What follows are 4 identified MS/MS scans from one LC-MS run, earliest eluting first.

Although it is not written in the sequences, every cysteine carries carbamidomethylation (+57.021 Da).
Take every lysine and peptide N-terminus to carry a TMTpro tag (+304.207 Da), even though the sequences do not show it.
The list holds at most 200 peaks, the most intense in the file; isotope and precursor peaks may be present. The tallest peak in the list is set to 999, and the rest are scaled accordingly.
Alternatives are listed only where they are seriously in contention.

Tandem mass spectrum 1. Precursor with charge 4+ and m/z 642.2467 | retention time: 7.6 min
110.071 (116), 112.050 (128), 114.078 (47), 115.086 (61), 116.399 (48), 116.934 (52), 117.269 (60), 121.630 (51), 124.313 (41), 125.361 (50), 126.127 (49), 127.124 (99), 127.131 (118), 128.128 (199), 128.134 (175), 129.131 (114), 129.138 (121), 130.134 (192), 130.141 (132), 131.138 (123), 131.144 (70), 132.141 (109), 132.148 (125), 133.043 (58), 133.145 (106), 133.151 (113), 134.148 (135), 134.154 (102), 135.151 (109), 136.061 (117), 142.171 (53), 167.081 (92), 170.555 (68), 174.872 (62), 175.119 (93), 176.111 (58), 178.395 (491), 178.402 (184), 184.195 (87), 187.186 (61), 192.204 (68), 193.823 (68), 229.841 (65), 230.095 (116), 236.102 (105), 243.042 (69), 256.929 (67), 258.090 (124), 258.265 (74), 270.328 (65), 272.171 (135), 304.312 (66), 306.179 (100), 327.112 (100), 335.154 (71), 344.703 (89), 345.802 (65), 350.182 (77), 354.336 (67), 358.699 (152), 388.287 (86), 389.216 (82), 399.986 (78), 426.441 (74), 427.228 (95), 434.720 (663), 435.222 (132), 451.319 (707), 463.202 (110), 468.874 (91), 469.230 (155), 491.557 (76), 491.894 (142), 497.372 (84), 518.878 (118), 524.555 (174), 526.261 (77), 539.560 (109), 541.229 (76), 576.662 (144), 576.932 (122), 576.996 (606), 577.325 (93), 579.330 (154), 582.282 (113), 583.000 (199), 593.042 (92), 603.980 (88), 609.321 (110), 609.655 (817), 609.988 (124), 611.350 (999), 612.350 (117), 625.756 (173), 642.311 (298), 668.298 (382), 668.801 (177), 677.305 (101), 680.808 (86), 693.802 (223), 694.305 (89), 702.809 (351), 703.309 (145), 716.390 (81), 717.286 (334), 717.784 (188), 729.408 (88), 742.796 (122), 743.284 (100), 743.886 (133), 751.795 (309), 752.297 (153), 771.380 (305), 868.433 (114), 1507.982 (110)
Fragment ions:
y1 +K	451.32
y2 +C	611.35
y2 2+	306.18
y3 +C	771.38
y4 +P	868.43
y4 2+	434.72
b2 +HH	579.33
b3 +H	716.39
b3 2+	358.70
b4 2+ +H	427.23
b7 2+ +DS[Phospho]D	625.76
y5-H3PO4 2+	469.23
b9-H3PO4 2+	717.29
immonium H	110.07
immonium C(cam)	133.04
reporter ion	126.13
reporter ion	127.12
reporter ion	127.13
reporter ion	128.13
reporter ion	128.13
reporter ion	129.13
reporter ion	129.14
reporter ion	130.13
reporter ion	130.14
reporter ion	131.14
reporter ion	131.14
reporter ion	132.14
reporter ion	132.15
reporter ion	133.15
reporter ion	133.15
reporter ion	134.15
reporter ion	134.15
reporter ion	135.15
y4 2+ iso1	435.22
y2 iso1	612.35
b9-H3PO4 2+ iso1	717.78
Peptide call: HHHHDS[Phospho]DS[Phospho]NS[Phospho]PCCK
Reliability: 95%
Formula: C82[13C]14H149N28[15N]4O40P3S2
Intensity explained: 40%
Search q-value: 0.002

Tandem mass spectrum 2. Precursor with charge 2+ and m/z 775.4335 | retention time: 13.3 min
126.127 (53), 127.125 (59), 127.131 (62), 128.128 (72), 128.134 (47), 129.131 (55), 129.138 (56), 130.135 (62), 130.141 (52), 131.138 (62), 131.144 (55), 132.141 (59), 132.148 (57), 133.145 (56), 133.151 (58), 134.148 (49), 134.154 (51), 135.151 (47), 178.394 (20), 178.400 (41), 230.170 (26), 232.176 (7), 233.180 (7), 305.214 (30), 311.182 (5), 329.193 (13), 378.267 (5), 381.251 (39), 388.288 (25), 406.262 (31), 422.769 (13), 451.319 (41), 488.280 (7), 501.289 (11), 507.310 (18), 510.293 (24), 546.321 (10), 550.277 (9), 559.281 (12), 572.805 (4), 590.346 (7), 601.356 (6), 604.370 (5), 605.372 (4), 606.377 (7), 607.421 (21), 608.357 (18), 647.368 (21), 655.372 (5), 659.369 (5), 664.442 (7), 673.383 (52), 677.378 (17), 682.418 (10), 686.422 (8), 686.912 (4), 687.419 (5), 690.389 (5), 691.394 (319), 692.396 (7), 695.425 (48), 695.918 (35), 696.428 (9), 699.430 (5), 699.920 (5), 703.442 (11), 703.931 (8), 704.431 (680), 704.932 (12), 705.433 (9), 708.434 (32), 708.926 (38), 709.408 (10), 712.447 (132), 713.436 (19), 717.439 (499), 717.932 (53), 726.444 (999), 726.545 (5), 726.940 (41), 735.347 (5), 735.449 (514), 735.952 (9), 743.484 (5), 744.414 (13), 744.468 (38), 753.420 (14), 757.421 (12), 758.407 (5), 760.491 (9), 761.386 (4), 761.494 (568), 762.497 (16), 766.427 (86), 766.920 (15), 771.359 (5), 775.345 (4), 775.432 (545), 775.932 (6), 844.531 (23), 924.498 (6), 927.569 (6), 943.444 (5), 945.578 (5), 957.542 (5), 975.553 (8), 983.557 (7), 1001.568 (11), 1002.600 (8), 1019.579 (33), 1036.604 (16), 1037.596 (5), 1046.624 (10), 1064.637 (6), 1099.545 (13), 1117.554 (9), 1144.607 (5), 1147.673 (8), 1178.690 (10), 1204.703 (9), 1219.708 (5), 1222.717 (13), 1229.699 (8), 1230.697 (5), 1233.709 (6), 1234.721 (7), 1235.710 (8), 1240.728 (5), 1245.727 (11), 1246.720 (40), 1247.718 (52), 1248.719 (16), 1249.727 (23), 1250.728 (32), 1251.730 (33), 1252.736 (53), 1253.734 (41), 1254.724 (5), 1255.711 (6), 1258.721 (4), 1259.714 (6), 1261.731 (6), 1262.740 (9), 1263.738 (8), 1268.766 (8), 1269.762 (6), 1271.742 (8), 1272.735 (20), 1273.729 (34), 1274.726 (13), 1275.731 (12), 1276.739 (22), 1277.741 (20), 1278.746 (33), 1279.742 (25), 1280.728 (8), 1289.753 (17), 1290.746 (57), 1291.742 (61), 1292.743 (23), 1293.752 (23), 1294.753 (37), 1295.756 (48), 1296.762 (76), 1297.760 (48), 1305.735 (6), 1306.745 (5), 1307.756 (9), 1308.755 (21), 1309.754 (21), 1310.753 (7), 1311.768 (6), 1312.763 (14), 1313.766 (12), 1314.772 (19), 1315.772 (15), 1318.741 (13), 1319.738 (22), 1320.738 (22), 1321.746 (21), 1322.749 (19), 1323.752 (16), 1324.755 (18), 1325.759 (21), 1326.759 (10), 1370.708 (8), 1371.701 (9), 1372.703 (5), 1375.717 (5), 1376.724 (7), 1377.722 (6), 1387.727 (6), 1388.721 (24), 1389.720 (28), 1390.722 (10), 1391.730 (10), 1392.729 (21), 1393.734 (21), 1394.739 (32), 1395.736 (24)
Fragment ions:
y1 +K	451.32
y2 +R	607.42
y3 +G	664.44
y4 +P	761.49
y4 2+	381.25
y7 +TTT[Phospho]	1144.61
y7 2+	572.81
b1 +T	406.26
b2 +T	507.31
b3 +T	608.36
b6 +T[Phospho]PG	943.44
b7 +R	1099.55
b7 2+	550.28
y4-H2O	743.48
y4-NH3	744.47
y5-H3PO4	844.53
y5-H2O	924.50
y5-H3PO4 2+	422.77
y6-H3PO4	945.58
y7-H3PO4	1046.62
b3-H2O	590.35
b4-H3PO4	691.39
b4-H2O	771.36
b7-H3PO4	1001.57
b7-H3PO4 2+	501.29
a1	378.27
parent-H3PO4 2+	726.44
parent-H2O 2+	766.43
parent-NH3 2+	766.92
parent 2+	775.43
internal PGR	311.18
whole tag	305.21
reporter ion	126.13
reporter ion	127.13
reporter ion	127.13
reporter ion	128.13
reporter ion	128.13
reporter ion	129.13
reporter ion	129.14
reporter ion	130.14
reporter ion	130.14
reporter ion	131.14
reporter ion	131.14
reporter ion	132.14
reporter ion	132.15
reporter ion	133.15
reporter ion	133.15
reporter ion	134.15
reporter ion	134.15
reporter ion	135.15
b4-H3PO4 iso1	692.40
parent-H3PO4 2+ iso1	726.94
y4 iso1	762.50
parent 2+ iso1	775.93
Peptide call: TTTT[Phospho]PGRK
Reliability: 99%
Formula: C51[13C]14H115N14[15N]4O22P
Intensity explained: 49%
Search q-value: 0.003

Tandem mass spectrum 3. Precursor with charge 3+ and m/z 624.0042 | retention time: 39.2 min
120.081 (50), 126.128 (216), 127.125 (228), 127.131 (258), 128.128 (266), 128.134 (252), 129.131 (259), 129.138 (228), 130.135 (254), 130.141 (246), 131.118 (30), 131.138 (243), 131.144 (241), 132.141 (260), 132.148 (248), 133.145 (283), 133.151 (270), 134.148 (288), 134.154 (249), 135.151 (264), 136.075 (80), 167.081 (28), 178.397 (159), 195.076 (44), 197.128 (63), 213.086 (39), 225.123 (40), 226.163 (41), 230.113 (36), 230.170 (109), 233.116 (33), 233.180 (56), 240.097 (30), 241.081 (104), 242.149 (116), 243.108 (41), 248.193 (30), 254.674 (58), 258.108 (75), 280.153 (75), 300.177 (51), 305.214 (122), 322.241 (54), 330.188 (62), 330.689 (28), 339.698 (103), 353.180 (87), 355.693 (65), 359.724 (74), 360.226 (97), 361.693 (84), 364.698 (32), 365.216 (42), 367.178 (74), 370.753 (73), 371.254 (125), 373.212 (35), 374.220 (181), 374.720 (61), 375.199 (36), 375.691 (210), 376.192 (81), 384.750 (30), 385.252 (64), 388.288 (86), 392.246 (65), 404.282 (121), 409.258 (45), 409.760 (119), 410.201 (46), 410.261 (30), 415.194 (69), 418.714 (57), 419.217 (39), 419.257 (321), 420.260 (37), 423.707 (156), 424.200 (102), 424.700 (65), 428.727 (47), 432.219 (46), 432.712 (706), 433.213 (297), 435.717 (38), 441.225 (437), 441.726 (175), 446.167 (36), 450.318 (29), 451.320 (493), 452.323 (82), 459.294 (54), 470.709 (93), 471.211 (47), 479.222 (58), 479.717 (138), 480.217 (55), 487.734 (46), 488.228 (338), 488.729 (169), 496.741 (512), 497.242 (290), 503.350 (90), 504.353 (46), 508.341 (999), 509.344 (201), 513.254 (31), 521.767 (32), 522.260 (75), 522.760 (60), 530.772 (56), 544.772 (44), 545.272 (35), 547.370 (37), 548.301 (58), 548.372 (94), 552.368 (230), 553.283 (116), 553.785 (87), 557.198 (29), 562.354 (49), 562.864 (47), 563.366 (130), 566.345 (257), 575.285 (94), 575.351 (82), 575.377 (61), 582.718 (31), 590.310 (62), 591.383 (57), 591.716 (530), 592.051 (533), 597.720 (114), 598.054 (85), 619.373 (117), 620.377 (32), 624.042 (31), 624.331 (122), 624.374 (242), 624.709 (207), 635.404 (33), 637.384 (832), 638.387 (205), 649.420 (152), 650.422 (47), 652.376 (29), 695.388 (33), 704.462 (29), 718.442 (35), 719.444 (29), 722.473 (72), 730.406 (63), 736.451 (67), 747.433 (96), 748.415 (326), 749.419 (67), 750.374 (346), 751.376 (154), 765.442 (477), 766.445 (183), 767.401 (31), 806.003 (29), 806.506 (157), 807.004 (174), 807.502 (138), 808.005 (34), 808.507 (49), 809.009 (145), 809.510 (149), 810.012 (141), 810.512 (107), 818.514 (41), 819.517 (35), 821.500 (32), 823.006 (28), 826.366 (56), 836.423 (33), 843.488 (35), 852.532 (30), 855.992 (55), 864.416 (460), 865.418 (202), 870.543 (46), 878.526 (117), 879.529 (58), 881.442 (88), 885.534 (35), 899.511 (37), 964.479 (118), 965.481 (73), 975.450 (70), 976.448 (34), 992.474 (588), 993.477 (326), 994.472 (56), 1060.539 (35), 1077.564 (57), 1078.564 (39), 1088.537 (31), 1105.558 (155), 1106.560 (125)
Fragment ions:
y1 +K	451.32
y1 2+	226.16
y2 +G	508.34
y2 2+	254.67
y3 +E	637.38
y4 +Q	765.44
y5 +L	878.53
b1 +N	419.26
b4 +FS[Dehydrated]D	750.37
b5 +N	864.42
b6 +Q	992.47
b7 +L	1105.56
y3-H2O	619.37
y4-H2O	747.43
y4-NH3	748.42
y4-H2O 2+	374.22
b6-NH3	975.45
b7-NH3	1088.54
a5	836.42
a6	964.48
a7	1077.56
internal FS[Dehydrated]DN	446.17
immonium F	120.08
whole tag	305.21
reporter ion	126.13
reporter ion	127.13
reporter ion	127.13
reporter ion	128.13
reporter ion	128.13
reporter ion	129.13
reporter ion	129.14
reporter ion	130.14
reporter ion	130.14
reporter ion	131.14
reporter ion	131.14
reporter ion	132.14
reporter ion	132.15
reporter ion	133.15
reporter ion	133.15
reporter ion	134.15
reporter ion	134.15
reporter ion	135.15
y4-H2O 2+ iso1	374.72
b1 iso1	420.26
y1 iso1	452.32
y2 iso1	509.34
y3-H2O iso1	620.38
y3 iso1	638.39
y4-NH3 iso1	749.42
b4 iso1	751.38
y4 iso1	766.45
b5 iso1	865.42
y5 iso1	879.53
a6 iso1	965.48
b6-NH3 iso1	976.45
b6 iso1	993.48
b6 iso2	994.47
a7 iso1	1078.56
b7 iso1	1106.56
Peptide call: NFS[Dehydrated]DNQLQEGK
Reliability: 85%
Next best: other, 15%
Formula: C69[13C]14H130N18[15N]4O26
Intensity explained: 48%
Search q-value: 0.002

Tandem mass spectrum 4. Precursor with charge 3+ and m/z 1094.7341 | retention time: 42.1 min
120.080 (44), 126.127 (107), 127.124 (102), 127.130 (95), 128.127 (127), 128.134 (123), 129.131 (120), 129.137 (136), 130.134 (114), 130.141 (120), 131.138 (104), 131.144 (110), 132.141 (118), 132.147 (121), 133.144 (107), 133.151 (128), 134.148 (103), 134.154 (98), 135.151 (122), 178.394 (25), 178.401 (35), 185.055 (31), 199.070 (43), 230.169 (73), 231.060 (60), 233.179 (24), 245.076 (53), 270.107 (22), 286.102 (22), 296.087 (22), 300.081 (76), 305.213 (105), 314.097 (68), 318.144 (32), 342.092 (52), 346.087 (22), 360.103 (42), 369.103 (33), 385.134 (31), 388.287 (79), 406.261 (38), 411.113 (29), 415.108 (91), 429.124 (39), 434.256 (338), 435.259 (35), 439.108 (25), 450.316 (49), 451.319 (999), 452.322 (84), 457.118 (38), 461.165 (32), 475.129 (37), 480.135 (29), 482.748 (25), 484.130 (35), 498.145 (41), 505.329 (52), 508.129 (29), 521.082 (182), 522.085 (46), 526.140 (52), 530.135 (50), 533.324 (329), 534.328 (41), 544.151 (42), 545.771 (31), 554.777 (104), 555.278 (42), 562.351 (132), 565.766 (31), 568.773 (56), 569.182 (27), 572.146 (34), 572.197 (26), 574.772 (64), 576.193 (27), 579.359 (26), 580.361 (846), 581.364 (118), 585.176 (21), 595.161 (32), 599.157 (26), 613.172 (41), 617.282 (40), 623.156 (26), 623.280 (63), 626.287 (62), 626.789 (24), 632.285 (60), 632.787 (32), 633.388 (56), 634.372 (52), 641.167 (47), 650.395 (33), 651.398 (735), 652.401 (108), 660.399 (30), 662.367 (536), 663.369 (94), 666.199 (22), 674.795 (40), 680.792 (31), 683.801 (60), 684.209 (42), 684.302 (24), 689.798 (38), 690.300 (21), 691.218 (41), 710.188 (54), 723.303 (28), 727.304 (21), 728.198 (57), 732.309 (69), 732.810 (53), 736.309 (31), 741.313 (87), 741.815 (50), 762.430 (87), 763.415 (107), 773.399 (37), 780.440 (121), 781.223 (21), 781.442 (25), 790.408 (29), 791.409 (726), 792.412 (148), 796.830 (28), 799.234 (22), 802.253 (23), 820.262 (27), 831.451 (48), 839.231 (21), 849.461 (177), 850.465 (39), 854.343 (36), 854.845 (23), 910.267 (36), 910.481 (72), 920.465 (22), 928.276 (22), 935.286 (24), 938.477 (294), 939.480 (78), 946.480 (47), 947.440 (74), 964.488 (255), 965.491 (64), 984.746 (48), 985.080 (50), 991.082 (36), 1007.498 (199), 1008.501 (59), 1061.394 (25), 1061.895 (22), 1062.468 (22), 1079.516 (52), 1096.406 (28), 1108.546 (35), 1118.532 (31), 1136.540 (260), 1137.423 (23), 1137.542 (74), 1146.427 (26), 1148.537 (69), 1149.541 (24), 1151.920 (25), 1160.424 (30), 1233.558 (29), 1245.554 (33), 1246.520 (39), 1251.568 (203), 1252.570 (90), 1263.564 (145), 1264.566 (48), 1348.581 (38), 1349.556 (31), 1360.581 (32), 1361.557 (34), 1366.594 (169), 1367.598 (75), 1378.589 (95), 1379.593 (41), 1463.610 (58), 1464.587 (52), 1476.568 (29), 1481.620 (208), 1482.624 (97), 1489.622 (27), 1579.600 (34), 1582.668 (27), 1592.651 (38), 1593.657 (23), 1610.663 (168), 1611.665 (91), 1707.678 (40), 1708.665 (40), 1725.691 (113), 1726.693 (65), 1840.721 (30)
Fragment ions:
y1 +K	451.32
y2 +E	580.36
y3 +A	651.40
y4 +E	780.44
y5 +S[Phospho]	947.44
y6 +D	1062.47
b1 +E	434.26
b2 +V	533.32
b3 +E	662.37
b4 +E	791.41
b5 +F	938.48
b8 +S[Phospho]ED	1349.56
b10 +DD	1579.60
y2-H2O	562.35
y3-H2O	633.39
y4-H2O	762.43
y4-NH3	763.42
y5-H3PO4	849.46
y6-H3PO4	964.49
y6-H3PO4 2+	482.75
y7-H3PO4	1079.52
y8-H3PO4	1246.52
y10-H3PO4	1476.57
b4-H2O	773.40
b5-H2O	920.47
b6-H3PO4	1007.50
b7-H3PO4	1136.54
b8-H3PO4	1251.57
b9-H3PO4	1366.59
b10-H3PO4	1481.62
b11-H3PO4	1610.66
b12-H3PO4	1725.69
b13-H3PO4	1840.72
a1	406.26
a2	505.33
a3	634.37
a5	910.48
internal DD	231.06
internal ED	245.08
internal EDD-H2O	342.09
internal DDD	346.09
internal EDD	360.10
internal EDDD	475.13
immonium F	120.08
whole tag	305.21
reporter ion	126.13
reporter ion	127.12
reporter ion	127.13
reporter ion	128.13
reporter ion	128.13
reporter ion	129.13
reporter ion	129.14
reporter ion	130.13
reporter ion	130.14
reporter ion	131.14
reporter ion	131.14
reporter ion	132.14
reporter ion	132.15
reporter ion	133.14
reporter ion	133.15
reporter ion	134.15
reporter ion	134.15
reporter ion	135.15
b1 iso1	435.26
y1 iso1	452.32
b2 iso1	534.33
y2 iso1	581.36
y3 iso1	652.40
b3 iso1	663.37
y4 iso1	781.44
b4 iso1	792.41
y5-H3PO4 iso1	850.47
b5 iso1	939.48
y6-H3PO4 iso1	965.49
b6-H3PO4 iso1	1008.50
b7-H3PO4 iso1	1137.54
b8-H3PO4 iso1	1252.57
b9-H3PO4 iso1	1367.60
b10-H3PO4 iso1	1482.62
b11-H3PO4 iso1	1611.67
b12-H3PO4 iso1	1726.69
Peptide call: EVEEFS[Phospho]EDDDEDDS[Phospho]DDS[Phospho]EAEK
Reliability: 99%
Formula: C111[13C]14H189N24[15N]4O68P3
Intensity explained: 70%
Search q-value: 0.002

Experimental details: This sample is of Homo sapiens origin. Urea lysis, reduction/alkylation, LysC/trypsin digestion, TMTpro-18plex labelling, Fe-NTA phosphopeptide enrichment (mini-phos), StageTip desalting; nanoLC on Accucore C18 column, Orbitrap Fusion Lumos with FAIMSpro, high-resolution MS2. Conditions of this sample: extract: phosphopeptide enrichment (Fe-NTA). The sample was digested using trypsin. Instrument: Orbitrap Fusion Lumos; fragmentation: HCD.